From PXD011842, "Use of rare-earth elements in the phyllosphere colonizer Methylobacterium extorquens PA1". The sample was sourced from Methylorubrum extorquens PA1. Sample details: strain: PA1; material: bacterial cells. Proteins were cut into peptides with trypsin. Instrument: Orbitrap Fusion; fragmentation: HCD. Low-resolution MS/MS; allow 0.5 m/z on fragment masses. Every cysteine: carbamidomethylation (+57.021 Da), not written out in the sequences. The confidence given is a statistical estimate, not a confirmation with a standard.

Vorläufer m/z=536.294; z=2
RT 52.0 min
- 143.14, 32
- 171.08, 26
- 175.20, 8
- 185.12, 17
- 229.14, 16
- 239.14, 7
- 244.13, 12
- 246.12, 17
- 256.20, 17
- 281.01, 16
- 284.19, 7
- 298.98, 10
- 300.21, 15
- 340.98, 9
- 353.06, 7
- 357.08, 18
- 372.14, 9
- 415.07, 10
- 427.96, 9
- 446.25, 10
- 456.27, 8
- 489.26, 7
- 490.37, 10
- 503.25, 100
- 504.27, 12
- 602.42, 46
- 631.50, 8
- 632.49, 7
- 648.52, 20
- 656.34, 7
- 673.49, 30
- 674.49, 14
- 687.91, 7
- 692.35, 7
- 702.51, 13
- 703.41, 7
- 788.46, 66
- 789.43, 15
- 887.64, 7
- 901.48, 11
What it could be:
- GLIDAVGAEAR, 99%
Mods: none
Elemental formula: C45H78N14O16
Monoisotopic mass: 1070.5720 Da
Bonds covered: 8 of 10
Annotated peaks:
503.25: y(5)
788.46: y(8)
602.42: y(6)
143.14: a(2)
673.49: y(7)
171.08: b(2)
256.20: a(3)
246.12: y(2)
229.14: y(2)-17
789.43: y(8) M+1
674.49: y(7) M+1
504.27: y(5) M+1
901.48: y(9)
446.25: y(4)
175.20: y(1)
284.19: b(3)
656.34: y(7)-17